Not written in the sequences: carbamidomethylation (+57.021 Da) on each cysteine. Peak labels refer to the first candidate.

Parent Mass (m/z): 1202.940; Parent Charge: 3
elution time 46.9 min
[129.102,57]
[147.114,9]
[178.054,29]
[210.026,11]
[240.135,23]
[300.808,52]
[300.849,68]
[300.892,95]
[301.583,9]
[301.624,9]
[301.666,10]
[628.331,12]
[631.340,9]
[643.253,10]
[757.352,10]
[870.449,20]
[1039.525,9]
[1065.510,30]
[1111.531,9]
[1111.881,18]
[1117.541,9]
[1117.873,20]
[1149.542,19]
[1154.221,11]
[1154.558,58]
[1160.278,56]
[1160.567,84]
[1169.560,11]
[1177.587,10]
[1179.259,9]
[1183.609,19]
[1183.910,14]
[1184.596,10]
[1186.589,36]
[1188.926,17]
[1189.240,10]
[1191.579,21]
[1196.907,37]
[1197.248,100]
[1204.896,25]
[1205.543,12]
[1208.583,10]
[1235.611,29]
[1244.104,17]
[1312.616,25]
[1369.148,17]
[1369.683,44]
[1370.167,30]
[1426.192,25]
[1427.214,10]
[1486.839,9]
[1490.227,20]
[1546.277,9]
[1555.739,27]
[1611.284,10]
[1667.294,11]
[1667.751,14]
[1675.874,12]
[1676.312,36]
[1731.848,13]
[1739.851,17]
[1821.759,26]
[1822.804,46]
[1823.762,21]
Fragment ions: y1+ at 147.11, y5+ at 631.34, y17++ at 1065.51, y19++ at 1186.59, y20++ at 1244.10, y21++ at 1312.62, y22++ at 1369.15, y24++ at 1490.23, y26++ at 1611.28, y27+++ at 1117.54, y28++ at 1739.85, b5+ at 628.33, b7+ at 870.45, b10+ at 1235.61, b17++ at 1039.53, y1-H2O+ at 129.10, y19-H2O++ at 1177.59, y27-NH3++ at 1667.29, b2-NH3+ at 240.14, parent-H2O+++ at 1196.91, parent-NH3+++ at 1197.25, y27+++ 13C at 1117.87
Candidate: KQELEEILHDLESRVEEEEERNQILQNEK
Assignment confidence: 90%
Close rivals: n/a
Elemental formula: C151H248N44O58
Monoisotopic mass: 3605.7809 Da
Cleavages seen: 12 of 28
Protein: Myosin-10 (MYH10, P35580)
Residues: 917-945
Protein's organism: Homo sapiens
Neutral mass: 3605.798 Da
Stretches of unproven order: L4-E5, E6-I7, L11-E12, S13-E17, E18-I24, L25-E28

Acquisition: The sample analysed here came from Homo sapiens. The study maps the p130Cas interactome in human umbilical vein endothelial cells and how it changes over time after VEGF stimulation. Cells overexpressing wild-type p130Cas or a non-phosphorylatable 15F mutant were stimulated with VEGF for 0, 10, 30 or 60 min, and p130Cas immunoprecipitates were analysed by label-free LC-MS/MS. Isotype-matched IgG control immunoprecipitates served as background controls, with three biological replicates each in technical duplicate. Sample details: strain: HUVEC; material: endothelial cell lysate immunoprecipitate; treatment: untreated; time: 0 min; method: nanoLC-MS/MS Q Exactive, label-free DDA. Enzymatic digestion was performed using trypsin. Fragmentation mode: HCD.